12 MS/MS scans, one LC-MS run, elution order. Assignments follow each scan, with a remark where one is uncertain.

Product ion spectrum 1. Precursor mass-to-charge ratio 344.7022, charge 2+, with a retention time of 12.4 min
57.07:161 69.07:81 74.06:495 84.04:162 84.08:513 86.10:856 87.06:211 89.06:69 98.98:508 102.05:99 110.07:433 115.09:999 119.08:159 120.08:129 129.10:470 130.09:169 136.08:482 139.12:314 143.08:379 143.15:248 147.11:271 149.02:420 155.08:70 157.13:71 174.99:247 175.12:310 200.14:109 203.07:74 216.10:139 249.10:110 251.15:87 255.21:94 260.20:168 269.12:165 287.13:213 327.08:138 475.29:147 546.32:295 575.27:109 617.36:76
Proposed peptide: AAATNIK
Confidence in the match: confident
Other possibilities: -
Residues the ladder does not order: T4-N5
Peaks accounted for:
- imm T, 74.06
- imm K-NH3, 84.08
- imm L/I, 86.10
- imm N, 87.06
- a2, 115.09
- y1-H2O, 129.10
- y1-NH3, 130.09
- b2, 143.08
- y1, 147.11
- y2, 260.20
- int. ATN-H2O, 269.12
- int. ATN, 287.13
- y4, 475.29
- y5, 546.32
- y6, 617.36

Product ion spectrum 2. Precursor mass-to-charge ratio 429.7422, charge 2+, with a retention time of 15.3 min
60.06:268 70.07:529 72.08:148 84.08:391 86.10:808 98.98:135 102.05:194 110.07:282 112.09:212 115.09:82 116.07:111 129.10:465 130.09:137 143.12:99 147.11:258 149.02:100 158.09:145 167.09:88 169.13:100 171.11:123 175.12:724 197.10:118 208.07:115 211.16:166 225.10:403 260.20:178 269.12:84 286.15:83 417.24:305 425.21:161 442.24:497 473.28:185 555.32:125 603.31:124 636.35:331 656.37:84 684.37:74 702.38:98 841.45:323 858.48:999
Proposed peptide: RVADLER
Confidence in the match: confident
Other possibilities: -
Source protein: LTD domain-containing protein (A0A5K4FFR4)
Species: Schistosoma mansoni
Residues the ladder does not order: A3-D4
Peaks accounted for:
- imm V, 72.08
- imm L/I, 86.10
- imm E, 102.05
- imm R-NH3, 112.09
- y1-NH3, 158.09
- y1, 175.12
- y2-H2O, 286.15
- y3, 417.24
- b4-NH3, 425.21
- b4, 442.24
- b5, 555.32
- y5, 603.31
- a6, 656.37
- b6, 684.37
- y6, 702.38
- precursor, 858.48

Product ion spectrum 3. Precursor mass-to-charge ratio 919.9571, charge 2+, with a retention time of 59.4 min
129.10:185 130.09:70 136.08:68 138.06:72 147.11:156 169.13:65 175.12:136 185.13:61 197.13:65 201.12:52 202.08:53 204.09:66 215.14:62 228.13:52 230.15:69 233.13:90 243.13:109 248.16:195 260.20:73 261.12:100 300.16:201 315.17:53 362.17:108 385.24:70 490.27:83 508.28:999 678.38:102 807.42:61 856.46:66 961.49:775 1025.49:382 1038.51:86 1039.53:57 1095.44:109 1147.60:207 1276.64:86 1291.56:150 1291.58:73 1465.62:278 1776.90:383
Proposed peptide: AISNLESVPGGM(ox)NHLQR
Confidence in the match: possible
Other possibilities: TVC(cam)TIRYTANHC(cam)TIK isolated at M+1, unlikely
The evidence is split between these peptides.
Peaks accounted for for the leading candidate:
- y1, 175.12
- b2, 185.13
- y9-CH4SO, 961.49
- y9, 1025.49
- y11-CH4SO, 1147.60
- y12-CH4SO, 1276.64

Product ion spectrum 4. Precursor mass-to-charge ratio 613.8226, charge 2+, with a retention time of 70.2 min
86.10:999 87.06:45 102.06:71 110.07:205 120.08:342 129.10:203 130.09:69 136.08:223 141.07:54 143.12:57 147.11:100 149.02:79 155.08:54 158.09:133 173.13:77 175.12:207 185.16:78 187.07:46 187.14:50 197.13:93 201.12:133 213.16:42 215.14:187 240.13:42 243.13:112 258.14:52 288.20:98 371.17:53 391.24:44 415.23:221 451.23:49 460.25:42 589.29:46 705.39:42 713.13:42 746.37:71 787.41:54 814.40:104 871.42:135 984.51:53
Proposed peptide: LEIGPQEVADR
Confidence in the match: confident
Other possibilities: -
Source protein: Proline--tRNA ligase (A0A3Q0KMZ1)
Species: Schistosoma mansoni
Residues the ladder does not order: L1-E2, P5-Q6, V8-D10
Peaks accounted for:
- imm L/I, 86.10
- imm E, 102.06
- int. GP, 155.08
- y1-NH3, 158.09
- y1, 175.12
- int. AD, 187.07
- a2, 215.14
- b2, 243.13
- y4, 460.25
- y5, 589.29
- y7, 814.40
- y8, 871.42
- y9, 984.51

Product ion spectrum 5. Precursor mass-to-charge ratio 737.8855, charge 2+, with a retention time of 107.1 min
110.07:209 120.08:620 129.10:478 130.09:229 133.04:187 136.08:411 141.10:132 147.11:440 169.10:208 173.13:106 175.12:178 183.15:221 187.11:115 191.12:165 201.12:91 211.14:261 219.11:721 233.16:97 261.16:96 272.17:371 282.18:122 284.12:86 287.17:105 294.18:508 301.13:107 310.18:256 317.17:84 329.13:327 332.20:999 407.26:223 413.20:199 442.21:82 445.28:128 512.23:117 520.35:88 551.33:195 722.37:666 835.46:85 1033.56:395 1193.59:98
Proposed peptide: LPAC(cam)PTLPLSDYK
Confidence in the match: confident
Other possibilities: -
Residues the ladder does not order: L1-P2, P5-T6, P8-L9, S10-D11
Peaks accounted for:
- y1-H2O, 129.10
- y1-NH3, 130.09
- imm C(cam), 133.04
- imm Y, 136.08
- y1, 147.11
- a2, 183.15
- b2, 211.14
- b3, 282.18
- y2, 310.18
- int. PAC(cam), 329.13
- int. PLSD, 413.20
- b4, 442.21
- y4, 512.23
- y6, 722.37
- y7, 835.46
- y9, 1033.56
- y10, 1193.59

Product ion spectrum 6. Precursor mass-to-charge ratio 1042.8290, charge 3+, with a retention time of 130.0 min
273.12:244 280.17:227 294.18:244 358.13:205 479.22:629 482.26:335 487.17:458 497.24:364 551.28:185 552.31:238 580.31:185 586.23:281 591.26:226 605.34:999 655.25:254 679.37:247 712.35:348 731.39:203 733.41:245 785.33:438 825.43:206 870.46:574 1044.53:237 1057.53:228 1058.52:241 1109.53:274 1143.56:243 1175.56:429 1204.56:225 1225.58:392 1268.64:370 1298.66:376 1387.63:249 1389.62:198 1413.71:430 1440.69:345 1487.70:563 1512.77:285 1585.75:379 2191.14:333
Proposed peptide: QIGNTVTPTVTFTM(ox)DGDKM(ox)TMLTESTFK
Confidence in the match: possible
Other possibilities: QIGNTVTPTVTFTM(ox)DGDKMTM(ox)LTESTFK, unlikely
The fragments leave the site open.
Peaks accounted for for the leading candidate:
- y2, 294.18
- y4, 482.26
- b5-NH3, 497.24
- y6, 712.35
- y7, 825.43
- y9, 1057.53
- y10, 1204.56
- y13-NH3, 1487.70

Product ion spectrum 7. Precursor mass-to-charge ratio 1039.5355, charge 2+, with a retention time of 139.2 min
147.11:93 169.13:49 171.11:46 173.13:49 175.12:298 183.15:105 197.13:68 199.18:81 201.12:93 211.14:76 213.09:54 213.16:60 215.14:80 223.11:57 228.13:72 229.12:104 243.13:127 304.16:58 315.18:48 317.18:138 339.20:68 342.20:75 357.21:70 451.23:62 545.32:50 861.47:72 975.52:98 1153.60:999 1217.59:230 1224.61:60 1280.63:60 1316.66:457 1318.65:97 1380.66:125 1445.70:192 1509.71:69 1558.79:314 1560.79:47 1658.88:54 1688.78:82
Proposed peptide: KVEVLEYPELGM(ox)EAIWR
Confidence in the match: probable
Other possibilities: -
Residues the ladder does not order: K1-E3, V4-L5, P8-E13, A14-W16
Peaks accounted for:
- y1, 175.12
- b2-NH3, 211.14
- b3-H2O, 339.20
- int. EVL, 342.20
- b3, 357.21
- y4, 545.32
- b7, 861.47
- y10-CH4SO, 1153.60
- y10, 1217.59
- y11-CH4SO, 1316.66
- y11, 1380.66
- y12-CH4SO, 1445.70
- y12, 1509.71
- y13-CH4SO, 1558.79

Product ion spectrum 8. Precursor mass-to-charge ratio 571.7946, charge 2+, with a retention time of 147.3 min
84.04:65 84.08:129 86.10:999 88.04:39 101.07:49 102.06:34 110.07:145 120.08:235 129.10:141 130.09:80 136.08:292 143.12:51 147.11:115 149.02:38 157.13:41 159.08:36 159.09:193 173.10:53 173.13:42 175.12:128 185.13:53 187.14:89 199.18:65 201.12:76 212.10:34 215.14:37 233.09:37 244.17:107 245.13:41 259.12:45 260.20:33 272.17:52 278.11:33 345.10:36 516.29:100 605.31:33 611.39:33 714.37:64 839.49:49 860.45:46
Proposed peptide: SADSFLSFLR
Confidence in the match: possible
Other possibilities: -
Peaks accounted for:
- imm L/I, 86.10
- imm D, 88.04
- imm F, 120.08
- b2, 159.08
- y1, 175.12

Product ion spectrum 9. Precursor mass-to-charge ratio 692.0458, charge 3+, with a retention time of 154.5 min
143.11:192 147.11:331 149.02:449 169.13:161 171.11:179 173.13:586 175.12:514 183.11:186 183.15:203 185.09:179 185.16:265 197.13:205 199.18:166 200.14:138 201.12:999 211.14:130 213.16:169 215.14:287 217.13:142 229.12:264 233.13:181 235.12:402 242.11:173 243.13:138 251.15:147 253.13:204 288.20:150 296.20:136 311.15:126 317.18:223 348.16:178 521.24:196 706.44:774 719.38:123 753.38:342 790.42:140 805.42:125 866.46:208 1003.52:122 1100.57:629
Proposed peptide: SLM(ox)LVTVLTPHIGYDLSAK
Confidence in the match: probable
Other possibilities: -
Source protein: Fumarate hydratase (Smp_158240, A0A3Q0KQY7)
Species: Schistosoma mansoni
Residues the ladder does not order: S1-L2, L4-T9, G13-A18
Peaks accounted for:
- y1, 147.11
- a2, 173.13
- b2-H2O, 183.11
- y2-H2O, 200.14
- b2, 201.12
- b3, 348.16
- y7, 753.38
- y8, 866.46
- y9, 1003.52
- y10, 1100.57

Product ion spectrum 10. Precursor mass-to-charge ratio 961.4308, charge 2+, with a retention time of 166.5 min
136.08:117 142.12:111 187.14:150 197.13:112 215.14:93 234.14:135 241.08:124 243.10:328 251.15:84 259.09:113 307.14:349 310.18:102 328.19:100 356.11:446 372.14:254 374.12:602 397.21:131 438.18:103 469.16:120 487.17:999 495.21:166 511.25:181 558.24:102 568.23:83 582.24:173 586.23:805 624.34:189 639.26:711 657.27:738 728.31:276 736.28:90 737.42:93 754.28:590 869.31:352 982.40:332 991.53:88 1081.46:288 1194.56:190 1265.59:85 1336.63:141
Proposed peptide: ADEEVQALVVDNGSGMC(cam)K
Confidence in the match: probable
Other possibilities: -
Source protein: Actin-2 (P53471)
Species: Schistosoma mansoni
Residues the ladder does not order: A1-N12, C17-K18
Peaks accounted for:
- y2, 307.14
- y3, 438.18
- y4, 495.21
- y5, 582.24
- y6, 639.26
- y7-NH3, 736.28
- b12-H2O, 1265.59
Probably mixed in: LTSENFELLHINQDYEAQILNYSK (3+), giving b2 215.14, y2 234.14, y3 397.21, y4 511.25, y5 624.34, y6 737.42

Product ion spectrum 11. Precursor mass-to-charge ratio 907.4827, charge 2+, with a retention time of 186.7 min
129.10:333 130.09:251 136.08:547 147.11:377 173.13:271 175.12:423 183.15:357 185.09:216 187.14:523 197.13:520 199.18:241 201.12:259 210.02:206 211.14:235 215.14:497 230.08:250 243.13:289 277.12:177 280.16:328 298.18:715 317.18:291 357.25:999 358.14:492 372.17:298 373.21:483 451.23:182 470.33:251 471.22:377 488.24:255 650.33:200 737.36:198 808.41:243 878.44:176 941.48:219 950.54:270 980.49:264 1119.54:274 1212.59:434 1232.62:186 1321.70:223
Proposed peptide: ITTLEEIYM(ox)FSLPIK
Confidence in the match: probable
Other possibilities: -
Source protein: Small ribosomal subunit protein uS5 (G4VH46)
Species: Schistosoma mansoni
Residues the ladder does not order: I1-T2, T3-S11, P13-I14
Peaks accounted for:
- y1-H2O, 129.10
- y1-NH3, 130.09
- imm Y, 136.08
- y1, 147.11
- a2, 187.14
- b2-H2O, 197.13
- b2, 215.14
- b3-H2O, 298.18
- y3, 357.25
- y4, 470.33
- y8-CH4SO, 950.54
- y11-CH4SO, 1321.70
Probably mixed in: DNQILIGWQFIDPEK (2+), giving b2 230.08, b3 358.14, y3 373.21, b4 471.22, y4 488.24, y9 1119.54

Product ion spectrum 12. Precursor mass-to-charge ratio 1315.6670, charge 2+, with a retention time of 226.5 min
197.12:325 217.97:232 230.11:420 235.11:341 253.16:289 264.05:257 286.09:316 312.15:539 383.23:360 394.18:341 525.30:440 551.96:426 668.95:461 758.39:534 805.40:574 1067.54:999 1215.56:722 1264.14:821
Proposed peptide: DPVLTQYLLDELYYVATSEIER
Confidence in the match: possible
Other possibilities: -
Peaks accounted for:
- b3, 312.15
- y7, 805.40
- y9, 1067.54

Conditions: The sample was prepared from Schistosoma mansoni. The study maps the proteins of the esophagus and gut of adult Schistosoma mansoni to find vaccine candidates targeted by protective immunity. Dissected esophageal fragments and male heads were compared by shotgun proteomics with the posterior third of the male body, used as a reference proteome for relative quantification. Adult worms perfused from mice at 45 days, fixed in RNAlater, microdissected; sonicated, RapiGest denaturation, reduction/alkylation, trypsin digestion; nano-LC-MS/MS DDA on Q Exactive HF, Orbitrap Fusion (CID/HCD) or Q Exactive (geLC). The sample: material: male head; time: adult, 45 days after mouse infection; sex: male. Protease: trypsin.